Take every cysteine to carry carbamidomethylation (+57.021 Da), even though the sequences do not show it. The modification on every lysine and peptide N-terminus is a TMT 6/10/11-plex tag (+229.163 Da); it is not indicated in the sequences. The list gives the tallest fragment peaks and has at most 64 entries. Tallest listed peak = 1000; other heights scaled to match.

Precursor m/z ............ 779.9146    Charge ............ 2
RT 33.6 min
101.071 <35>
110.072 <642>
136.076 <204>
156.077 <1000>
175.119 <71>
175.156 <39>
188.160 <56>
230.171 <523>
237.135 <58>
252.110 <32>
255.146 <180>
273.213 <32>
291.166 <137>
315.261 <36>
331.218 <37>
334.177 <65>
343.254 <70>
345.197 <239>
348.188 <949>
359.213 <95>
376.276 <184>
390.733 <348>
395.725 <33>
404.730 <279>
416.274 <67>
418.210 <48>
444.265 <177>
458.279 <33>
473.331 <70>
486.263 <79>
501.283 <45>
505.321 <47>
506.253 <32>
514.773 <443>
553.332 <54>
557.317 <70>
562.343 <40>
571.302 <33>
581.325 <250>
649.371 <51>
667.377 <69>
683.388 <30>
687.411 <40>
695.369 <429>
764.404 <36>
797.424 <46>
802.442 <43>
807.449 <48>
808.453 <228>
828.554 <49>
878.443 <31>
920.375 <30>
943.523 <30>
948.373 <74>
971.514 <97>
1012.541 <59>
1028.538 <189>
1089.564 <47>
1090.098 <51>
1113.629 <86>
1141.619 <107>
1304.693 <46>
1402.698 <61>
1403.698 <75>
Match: DVHNIYGLYVH
ID confidence: 99%
Modifications: only the fixed ones
Formula: C70[13C]4H108N17[15N]O19
Error: +0.2 ppm
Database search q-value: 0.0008
Protein: Neutral alpha-glucosidase AB (GANAB, Q14697)
Organism: Homo sapiens
Cleavage: one end was not made by the enzyme
Order taken from the database: none
What each peak is:
immonium H 110.07
immonium Y 136.08
y1 156.08
intact tag 230.17
y2-H2O 237.14
int HN 252.11
y2 255.15
int IYG 334.18
b1 345.20
b5-H2O 2+ 395.73
b5 2+ 404.73
a2 416.27
y3 418.21
b2 444.27
b6 2+ 486.26
b7 2+ 514.77
a3 553.33
b3 581.33
a4 667.38
b4 695.37
b5 808.45
a6 943.52
b6 971.51
b7 1028.54
a8 1113.63
b8 1141.62
b9 1304.69

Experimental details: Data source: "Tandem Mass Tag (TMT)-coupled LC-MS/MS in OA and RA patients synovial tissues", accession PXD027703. In terms of species, the sample is from Homo sapiens. The sample: run type: fraction series; material: synovial tissue; mixed groups: rheumatoid arthritis pools and osteoarthritis pools; extract: high pH reversed-phase peptide fraction. The protein sample was treated with trypsin for digestion. Instrument = Q Exactive; fragmentation = HCD.